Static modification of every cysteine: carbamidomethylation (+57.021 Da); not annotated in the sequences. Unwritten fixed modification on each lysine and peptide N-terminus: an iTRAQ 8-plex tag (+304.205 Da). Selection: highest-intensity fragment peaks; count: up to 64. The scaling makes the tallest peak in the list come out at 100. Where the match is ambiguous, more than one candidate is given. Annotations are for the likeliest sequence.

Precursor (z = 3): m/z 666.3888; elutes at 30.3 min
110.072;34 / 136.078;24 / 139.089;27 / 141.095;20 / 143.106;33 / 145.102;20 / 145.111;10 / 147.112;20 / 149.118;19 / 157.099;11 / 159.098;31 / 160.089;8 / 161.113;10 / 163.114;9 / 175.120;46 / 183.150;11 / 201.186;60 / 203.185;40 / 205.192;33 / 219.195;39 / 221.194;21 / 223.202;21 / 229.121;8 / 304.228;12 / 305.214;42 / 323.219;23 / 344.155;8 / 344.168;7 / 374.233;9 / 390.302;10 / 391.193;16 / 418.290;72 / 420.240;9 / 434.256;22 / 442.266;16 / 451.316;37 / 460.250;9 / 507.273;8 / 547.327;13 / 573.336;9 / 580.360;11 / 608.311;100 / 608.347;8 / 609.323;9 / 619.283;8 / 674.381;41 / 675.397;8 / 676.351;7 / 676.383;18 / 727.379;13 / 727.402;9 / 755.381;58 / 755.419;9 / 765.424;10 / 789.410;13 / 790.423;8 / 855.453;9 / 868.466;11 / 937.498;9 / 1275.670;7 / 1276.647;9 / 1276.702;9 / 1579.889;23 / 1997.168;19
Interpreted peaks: 175.120 -> y1; 460.250 -> y4; 573.336 -> y5; 674.381 -> y6; 789.410 -> y7; 1579.889 -> y11; 418.290 -> b1; 344.155 -> y3-NH3; 676.383 -> y9-NH3(2+); 390.302 -> a1; 1997.168 -> parent; 305.214 -> cleaved tag
Peptide call: LPNKFDTLVGER 99%
PTMs: only the fixed ones; Neutral mass: 1996.145 Da

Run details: The sample derives from Felis catus. Experimental condition: time: 7 days post-infection. Proteins were proteolysed with trypsin. The spectra were recorded on TripleTOF 5600.